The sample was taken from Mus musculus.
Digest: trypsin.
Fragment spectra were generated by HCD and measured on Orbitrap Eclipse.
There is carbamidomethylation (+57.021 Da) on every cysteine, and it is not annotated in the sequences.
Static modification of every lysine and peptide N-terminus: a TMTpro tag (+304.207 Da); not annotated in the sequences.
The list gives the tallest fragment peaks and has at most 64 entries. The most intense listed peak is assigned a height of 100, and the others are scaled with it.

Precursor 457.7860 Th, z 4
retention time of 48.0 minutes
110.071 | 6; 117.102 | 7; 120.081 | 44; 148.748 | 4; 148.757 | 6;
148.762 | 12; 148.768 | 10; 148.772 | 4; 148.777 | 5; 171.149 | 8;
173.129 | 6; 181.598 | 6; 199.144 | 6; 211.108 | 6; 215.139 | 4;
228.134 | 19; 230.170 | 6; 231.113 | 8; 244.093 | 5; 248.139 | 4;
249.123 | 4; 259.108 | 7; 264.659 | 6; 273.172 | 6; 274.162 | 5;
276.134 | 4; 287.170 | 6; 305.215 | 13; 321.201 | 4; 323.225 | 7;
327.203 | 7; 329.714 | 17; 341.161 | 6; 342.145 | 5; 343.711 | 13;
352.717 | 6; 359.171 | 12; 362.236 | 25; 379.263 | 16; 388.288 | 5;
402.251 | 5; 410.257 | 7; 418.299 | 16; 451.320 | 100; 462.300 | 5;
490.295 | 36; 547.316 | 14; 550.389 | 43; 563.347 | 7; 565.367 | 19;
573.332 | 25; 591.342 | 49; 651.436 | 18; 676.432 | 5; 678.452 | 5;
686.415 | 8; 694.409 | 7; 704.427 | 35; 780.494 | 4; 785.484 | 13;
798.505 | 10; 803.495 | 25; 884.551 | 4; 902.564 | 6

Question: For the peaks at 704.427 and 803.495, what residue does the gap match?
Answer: The gap is 99.068, which matches valine (V), residue mass 99.068.

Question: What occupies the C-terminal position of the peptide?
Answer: Lysine, written K.

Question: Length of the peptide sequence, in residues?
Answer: 11 residues.

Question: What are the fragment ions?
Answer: 451.320 = y1, 550.389 = y2, 651.436 = y3, 798.505 = y4, 362.236 = b1, 490.295 = b2, 591.342 = b3, 704.427 = b4, 803.495 = b5, 902.564 = b6, 780.494 = y4-H2O, 573.332 = b3-H2O, 686.415 = b4-H2O, 785.484 = b5-H2O, 884.551 = b6-H2O, 462.300 = a2, 563.347 = a3, 676.432 = a4, 171.149 = internal-VV-CO, 199.144 = internal-VV, 215.139 = internal-TL, 228.134 = internal-VQ, 231.113 = internal-FT-H2O, 248.139 = internal-QF-CO, 249.123 = internal-FT, 276.134 = internal-QF, 327.203 = internal-VVQ, 120.081 = imm. F, 305.215 = cleaved tag

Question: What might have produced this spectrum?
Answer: {"GQTLVVQFTVK": "99%"}

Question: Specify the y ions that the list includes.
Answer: y1, y2, y3 and y4.

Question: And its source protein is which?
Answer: Calreticulin (Calr, P14211), residues 88 to 98.